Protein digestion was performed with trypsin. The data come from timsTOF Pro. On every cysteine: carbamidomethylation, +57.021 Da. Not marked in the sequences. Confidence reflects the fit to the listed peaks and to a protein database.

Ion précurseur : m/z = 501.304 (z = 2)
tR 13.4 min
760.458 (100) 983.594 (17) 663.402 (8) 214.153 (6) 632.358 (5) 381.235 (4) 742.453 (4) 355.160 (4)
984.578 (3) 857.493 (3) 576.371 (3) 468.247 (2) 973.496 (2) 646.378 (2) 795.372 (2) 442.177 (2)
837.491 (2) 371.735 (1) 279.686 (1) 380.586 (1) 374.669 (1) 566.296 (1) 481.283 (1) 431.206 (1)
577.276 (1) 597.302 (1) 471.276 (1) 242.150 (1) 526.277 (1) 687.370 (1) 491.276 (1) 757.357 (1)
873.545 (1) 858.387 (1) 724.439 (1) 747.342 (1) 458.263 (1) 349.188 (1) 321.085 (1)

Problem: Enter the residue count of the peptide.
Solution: 9 residues in total.

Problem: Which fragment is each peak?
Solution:
576.371 y5
663.402 y6
760.458 y7
873.545 y8
242.150 b2
279.686 y5-H2O²⁺
646.378 y6-NH3
742.453 y7-H2O
837.491 b8-H2O
214.153 a2

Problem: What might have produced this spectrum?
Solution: QIPSTSIKK (confidence 0.99)

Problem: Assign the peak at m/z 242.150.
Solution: The identity of the m/z 242.150 peak is b2: the first 2 residues (QI), charge 1+.

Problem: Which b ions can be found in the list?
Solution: b2.

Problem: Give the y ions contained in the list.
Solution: y5, y6, y7 and y8.

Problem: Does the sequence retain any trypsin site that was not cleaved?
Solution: 1, C-terminal to K8.